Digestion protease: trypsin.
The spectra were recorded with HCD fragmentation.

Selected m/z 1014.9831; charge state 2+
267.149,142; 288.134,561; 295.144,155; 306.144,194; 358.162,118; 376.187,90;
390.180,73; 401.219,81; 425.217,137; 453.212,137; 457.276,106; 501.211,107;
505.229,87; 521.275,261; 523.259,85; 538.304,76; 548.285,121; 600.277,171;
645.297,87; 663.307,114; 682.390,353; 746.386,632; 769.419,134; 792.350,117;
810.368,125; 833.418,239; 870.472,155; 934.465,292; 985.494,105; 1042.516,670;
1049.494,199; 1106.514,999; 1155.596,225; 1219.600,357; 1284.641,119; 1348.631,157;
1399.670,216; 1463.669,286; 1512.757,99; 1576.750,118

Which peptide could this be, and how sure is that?
#1 GTFFLDEIGDTSPQM[+15.9949]QVK, probability 0.99

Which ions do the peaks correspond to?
{"y4": 521.28, "y6": 746.39, "y7": 833.42, "y8": 934.47, "y9": 1049.49, "y10": 1106.51, "y11": 1219.60, "y12": 1348.63, "y13": 1463.67, "y14": 1576.75, "b3": 306.14, "b4": 453.21, "b7": 810.37, "y4-CH4SO": 457.28, "y6-CH4SO": 682.39, "y7-CH4SO": 769.42, "y8-CH4SO": 870.47, "y9-CH4SO": 985.49, "y10-CH4SO": 1042.52, "y11-CH4SO": 1155.60, "y12-CH4SO": 1284.64, "y13-CH4SO": 1399.67, "y14-CH4SO": 1512.76, "b3-H2O": 288.13, "b5-H2O": 548.29, "b6-H2O": 663.31, "b7-H2O": 792.35, "a4": 425.22, "FF-CO internal": 267.15, "FF internal": 295.14, "LDE internal": 358.16, "FLD internal": 376.19, "PQM[+15.9949]Q internal": 501.21, "FLDE internal": 505.23, "PQM[+15.9949]QV internal": 600.28}